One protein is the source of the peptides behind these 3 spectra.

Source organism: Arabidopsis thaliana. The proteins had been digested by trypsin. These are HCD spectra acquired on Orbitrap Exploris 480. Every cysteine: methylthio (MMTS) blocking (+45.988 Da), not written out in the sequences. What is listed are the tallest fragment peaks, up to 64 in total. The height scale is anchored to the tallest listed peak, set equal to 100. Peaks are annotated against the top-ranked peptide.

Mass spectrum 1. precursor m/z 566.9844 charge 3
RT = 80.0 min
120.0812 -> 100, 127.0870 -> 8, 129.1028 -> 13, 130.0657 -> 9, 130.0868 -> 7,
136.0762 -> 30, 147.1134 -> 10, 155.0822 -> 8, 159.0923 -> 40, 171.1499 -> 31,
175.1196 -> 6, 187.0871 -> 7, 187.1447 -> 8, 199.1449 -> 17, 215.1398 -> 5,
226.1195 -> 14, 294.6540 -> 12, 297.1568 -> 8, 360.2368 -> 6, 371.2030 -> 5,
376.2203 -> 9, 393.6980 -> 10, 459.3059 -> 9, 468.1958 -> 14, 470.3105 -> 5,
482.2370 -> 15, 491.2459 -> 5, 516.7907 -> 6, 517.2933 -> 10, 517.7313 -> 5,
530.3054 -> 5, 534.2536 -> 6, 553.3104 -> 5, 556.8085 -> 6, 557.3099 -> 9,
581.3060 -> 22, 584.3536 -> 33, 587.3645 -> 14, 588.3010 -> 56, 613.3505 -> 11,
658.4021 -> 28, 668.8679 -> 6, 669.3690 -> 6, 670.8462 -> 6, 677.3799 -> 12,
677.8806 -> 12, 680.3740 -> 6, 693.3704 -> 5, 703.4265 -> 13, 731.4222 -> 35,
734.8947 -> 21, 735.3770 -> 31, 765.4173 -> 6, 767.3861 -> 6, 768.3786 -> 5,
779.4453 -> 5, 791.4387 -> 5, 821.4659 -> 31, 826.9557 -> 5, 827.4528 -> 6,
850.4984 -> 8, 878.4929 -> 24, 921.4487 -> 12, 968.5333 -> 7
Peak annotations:
* 147.1134 = y1 +K
* 360.2368 = y3 +GR
* 459.3059 = y4 +V
* 587.3645 = y5 +Q
* 658.4021 = y6 +A
* 821.4659 = y7 +Y
* 968.5333 = y8 +F
* 470.3105 = b4
* 584.3536 = b5 +N
* 731.4222 = b6 +F
* 878.4929 = b7 +F
* 129.1028 = y1-H2O
* 130.0868 = y1-NH3
* 703.4265 = a6
* 850.4984 = a7
* 120.0812 = immonium F
* 136.0762 = immonium Y
Interpretation: RSLLNFFYAQVGRK
ID confidence: confident, 99%

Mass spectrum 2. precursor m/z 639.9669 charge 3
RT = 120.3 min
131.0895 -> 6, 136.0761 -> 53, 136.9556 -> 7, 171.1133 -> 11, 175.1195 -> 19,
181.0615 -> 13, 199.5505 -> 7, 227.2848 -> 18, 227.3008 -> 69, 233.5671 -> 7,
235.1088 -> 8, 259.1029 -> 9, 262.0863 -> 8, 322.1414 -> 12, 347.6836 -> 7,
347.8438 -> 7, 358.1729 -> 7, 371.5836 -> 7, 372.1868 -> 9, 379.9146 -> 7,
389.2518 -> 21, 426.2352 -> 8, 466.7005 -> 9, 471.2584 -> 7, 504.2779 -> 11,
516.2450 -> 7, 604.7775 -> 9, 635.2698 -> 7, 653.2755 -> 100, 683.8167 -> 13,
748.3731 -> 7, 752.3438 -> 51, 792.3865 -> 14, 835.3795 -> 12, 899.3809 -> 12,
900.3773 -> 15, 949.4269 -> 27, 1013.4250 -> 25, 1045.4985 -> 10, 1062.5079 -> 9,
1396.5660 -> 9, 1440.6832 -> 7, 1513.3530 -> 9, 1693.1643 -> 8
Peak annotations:
* 175.1195 = y1 +R
* 389.2518 = y3 +TL
* 504.2779 = y4 +D
* 653.2755 = y5 +C
* 752.3438 = y6 +V
* 899.3809 = y7 +M(+15.99)
* 1013.4250 = y8 +N
* 171.1133 = b2 +IG
* 372.1868 = b4 +SN
* 471.2584 = b5 +V
* 792.3865 = b8 +SAY
* 635.2698 = y5-H2O
* 835.3795 = y7-CH4SO
* 949.4269 = y8-CH4SO
* 1062.5079 = y9-CH4SO
* 235.1088 = int AY
* 259.1029 = int GSN
* 262.0863 = int NM(+15.99)
* 322.1414 = int SAY
* 358.1729 = int GSNV
* 136.0761 = immonium Y
Interpretation: IGSNVSAYINM(+15.99)VCDTLR
ID confidence: confident, 99%

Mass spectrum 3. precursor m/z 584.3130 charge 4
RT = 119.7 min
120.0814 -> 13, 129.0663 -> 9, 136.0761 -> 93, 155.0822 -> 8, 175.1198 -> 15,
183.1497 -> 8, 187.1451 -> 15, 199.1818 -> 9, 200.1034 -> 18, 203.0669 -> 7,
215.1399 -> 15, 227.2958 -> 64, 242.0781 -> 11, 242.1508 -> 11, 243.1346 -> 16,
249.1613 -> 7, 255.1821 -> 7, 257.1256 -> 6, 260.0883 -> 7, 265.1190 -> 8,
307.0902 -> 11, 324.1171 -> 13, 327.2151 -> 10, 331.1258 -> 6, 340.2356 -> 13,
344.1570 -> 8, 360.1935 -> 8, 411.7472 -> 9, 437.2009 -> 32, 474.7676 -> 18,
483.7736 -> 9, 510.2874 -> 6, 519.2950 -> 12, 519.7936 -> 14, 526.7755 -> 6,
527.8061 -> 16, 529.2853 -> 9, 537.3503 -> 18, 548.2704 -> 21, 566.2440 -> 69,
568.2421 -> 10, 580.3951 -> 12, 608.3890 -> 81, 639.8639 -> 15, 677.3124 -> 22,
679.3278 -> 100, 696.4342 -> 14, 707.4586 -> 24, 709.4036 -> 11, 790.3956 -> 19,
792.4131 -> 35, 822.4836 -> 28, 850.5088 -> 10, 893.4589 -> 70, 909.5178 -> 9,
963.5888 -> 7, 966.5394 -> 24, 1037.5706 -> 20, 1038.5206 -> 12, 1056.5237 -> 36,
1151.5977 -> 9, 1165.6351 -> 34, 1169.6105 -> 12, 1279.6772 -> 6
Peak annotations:
* 175.1198 = y1 +R
* 324.1171 = y2 +C
* 437.2009 = y3 +L
* 566.2440 = y4 +E
* 679.3278 = y5 +L
* 792.4131 = y6 +I
* 893.4589 = y7 +T
* 1056.5237 = y8 +Y
* 1169.6105 = y9 +L
* 327.2151 = b3 +IGR
* 537.3503 = b5 +PI
* 608.3890 = b6 +A
* 707.4586 = b7 +V
* 822.4836 = b8 +D
* 411.7472 = b8 2+
* 909.5178 = b9 +S
* 966.5394 = b10 +G
* 483.7736 = b10 2+
* 1037.5706 = b11 +A
* 519.2950 = b11 2+
* 1165.6351 = b12 +Q
* 639.8639 = b13 2+ +L
* 307.0902 = y2-NH3
* 1038.5206 = y8-H2O
* 1151.5977 = y9-H2O
* 474.7676 = b10-H2O 2+
* 510.2874 = b11-H2O 2+
* 580.3951 = a6
* 129.0663 = int GA
* 187.1451 = int TI-CO
* 200.1034 = int AQ
* 203.0669 = int DS
* 215.1399 = int TI
* 242.0781 = int DSG-H2O
* 242.1508 = int QL
* 243.1346 = int LE
* 257.1256 = int GAQ
* 260.0883 = int DSG
* 265.1190 = int YT
* 331.1258 = int DSGA
* 344.1570 = int SGAQ
* 136.0761 = immonium Y
* 519.7936 = b11 2+ iso1
Interpretation: IGRPIAVDSGAQLYTILELCR
ID confidence: confident, 99%

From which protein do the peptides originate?
Phragmoplastin DRP1C (DRP1C, Q8LF21).

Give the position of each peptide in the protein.
IGRPIAVDSGAQLYTILELCR (321-341), IGSNVSAYINMVCDTLR (526-542), RSLLNFFYAQVGRK (559-572).

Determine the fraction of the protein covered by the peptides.
covered=52; length=614 residues; coverage=8%